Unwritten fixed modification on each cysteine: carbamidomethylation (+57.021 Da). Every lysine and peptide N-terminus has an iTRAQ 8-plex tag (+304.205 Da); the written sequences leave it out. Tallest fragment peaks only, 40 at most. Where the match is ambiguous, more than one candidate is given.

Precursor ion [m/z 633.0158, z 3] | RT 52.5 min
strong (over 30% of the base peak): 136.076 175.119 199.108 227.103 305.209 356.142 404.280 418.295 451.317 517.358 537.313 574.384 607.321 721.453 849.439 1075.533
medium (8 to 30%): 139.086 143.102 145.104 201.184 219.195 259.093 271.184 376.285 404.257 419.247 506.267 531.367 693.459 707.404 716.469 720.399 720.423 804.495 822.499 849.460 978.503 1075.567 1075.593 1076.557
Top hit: VLGFTPEEITSMLR - 0.99
Mods: only the fixed ones | Elemental formula: C78[13C]7H141N20[15N]O25S | Mass error: -4.1 ppm | Source protein: Myosin heavy chain 14 (MYH14, A0ABI8A7B1) | Protein positions: 362-375 | Neutral mass: 1896.026 Da | Order not fixed by the main ion series: M12-L13
What each peak is: b1 = 404.280, b3 = 574.384, y5 = 607.321, b2 = 517.358, y9 = 1075.533, intact tag = 305.209, int(PE) = 227.103, b4 = 721.453, int(PEE) = 356.142, int(TP) = 199.108, y1 = 175.119, y7 = 849.460, y8 = 978.503, y6 = 720.399, a4 = 693.459, b5 = 822.499, a1 = 376.285, y4 = 506.267, int(EE) = 259.093, b5-H2O = 804.495, y3 = 419.247

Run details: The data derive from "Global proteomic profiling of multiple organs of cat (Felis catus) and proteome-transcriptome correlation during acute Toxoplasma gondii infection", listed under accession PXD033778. The biological source of the sample is Felis catus. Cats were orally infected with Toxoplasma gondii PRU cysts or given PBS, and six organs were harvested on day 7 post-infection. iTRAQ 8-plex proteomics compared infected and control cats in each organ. The sample: time: 7 days post-infection. The peptides result from digestion with trypsin. Note that the instrument was TripleTOF 5600.